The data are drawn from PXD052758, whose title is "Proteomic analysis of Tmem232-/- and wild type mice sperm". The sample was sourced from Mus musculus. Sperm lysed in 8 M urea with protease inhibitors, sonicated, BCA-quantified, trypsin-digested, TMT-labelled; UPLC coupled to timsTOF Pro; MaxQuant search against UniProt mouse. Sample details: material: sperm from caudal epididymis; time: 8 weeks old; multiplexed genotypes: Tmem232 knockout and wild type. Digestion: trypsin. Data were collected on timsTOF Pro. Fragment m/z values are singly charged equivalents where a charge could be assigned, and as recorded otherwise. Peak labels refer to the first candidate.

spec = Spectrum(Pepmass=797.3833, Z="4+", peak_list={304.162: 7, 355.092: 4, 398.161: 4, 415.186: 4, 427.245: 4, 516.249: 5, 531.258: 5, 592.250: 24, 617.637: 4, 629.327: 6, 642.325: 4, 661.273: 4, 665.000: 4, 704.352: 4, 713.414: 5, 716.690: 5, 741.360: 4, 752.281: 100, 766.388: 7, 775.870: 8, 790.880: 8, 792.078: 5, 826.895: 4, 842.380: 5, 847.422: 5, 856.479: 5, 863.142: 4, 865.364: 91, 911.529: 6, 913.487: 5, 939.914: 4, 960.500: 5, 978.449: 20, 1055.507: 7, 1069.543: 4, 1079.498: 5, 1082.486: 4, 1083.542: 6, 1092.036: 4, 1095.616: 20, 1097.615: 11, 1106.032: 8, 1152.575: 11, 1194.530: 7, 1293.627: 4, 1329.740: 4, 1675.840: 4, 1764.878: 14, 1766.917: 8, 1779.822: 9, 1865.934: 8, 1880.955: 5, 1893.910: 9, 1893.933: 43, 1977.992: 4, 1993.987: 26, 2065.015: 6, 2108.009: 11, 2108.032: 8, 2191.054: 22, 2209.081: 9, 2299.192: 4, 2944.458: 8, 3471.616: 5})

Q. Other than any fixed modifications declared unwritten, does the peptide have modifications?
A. Yes, the peptide carries carbamidomethylation on C23 and carbamidomethylation on C24.

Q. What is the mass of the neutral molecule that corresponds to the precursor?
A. Applying (m/z − 1.00728) × 4 yields 3185.504 Da.

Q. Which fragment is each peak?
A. y2 at 304.162; y4 at 592.250; y5 at 752.281; y6 at 865.364; y7 at 978.449; y8 at 1079.498; y9 at 1194.530; b6 at 629.327; b7 at 766.388; b14²⁺ at 790.880; b15²⁺ at 847.422; b16 at 1764.878; b17 at 1893.933; b18³⁺ at 665.000; b19 at 2108.032; b20 at 2209.081; y3-NH3 at 415.186; b15-H2O at 1675.840; b20-H2O at 2191.054; b21-H2O²⁺ at 1152.575; a17 at 1865.934

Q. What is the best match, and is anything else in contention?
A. {"MGIDLVHDEAEKELLAEVDTILC(+57.02)C(+57.02)QER": "98%"}

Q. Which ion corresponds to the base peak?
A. The ion y5 accounts for m/z 752.281: the last 5 residues (CCQER), charge 1+.